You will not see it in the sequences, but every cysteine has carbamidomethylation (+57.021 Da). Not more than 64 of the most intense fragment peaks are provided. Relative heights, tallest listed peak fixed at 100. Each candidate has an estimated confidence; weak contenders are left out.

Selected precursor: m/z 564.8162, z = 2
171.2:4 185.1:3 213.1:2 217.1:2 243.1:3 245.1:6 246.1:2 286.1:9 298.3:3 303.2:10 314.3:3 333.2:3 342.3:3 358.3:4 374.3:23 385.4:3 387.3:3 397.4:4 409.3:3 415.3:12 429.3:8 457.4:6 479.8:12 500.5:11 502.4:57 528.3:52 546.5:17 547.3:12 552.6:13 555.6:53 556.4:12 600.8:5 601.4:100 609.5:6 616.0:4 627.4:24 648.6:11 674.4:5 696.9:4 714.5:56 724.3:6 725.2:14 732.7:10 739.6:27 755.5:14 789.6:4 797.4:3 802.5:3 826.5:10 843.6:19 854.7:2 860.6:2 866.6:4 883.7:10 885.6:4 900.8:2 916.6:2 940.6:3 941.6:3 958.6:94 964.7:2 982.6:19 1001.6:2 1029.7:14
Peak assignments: y3 +GVK = 303.2; y4 +A = 374.3; y5 +Q = 502.4; y6 +V = 601.4; y7 +L = 714.5; y8 +E = 843.6; y9 +D = 958.6; y9^2+ = 479.8; y10 +A = 1029.7; b2 +VA = 171.2; b3 +D = 286.1; b4 +E = 415.3; b5 +L = 528.3; b6 +V = 627.4; b7 +Q = 755.5; b8 +A = 826.5; b9 +G = 883.7; b10 +V = 982.6; y9-H2O = 940.6; y9-NH3 = 941.6; b4-H2O = 397.4; b6-H2O = 609.5; b9-NH3 = 866.6; b10-H2O = 964.7; a4 = 387.3; prec-H2O^2+ = 555.6
Proposed sequence: VADELVQAGVK (99%)
Theoretical neutral mass: 1127.6186 Da | Matched intensity: 73% | Bonds covered: 10 of 10 | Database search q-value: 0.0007

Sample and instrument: Biological source: Staphylococcus aureus subsp. aureus str. Newman. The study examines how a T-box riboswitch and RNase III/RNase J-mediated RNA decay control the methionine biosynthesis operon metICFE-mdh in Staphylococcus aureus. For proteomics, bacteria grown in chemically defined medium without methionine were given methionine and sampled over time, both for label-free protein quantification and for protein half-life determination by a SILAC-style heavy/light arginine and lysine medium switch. Sample conditions: strain: Newman; material: cells; medium: chemically defined medium without methionine; treatment: methionine addition after methionine deprivation; dose: 10 mM methionine. Enzyme: trypsin. Fragment masses are of low resolution, good to about 0.5 m/z.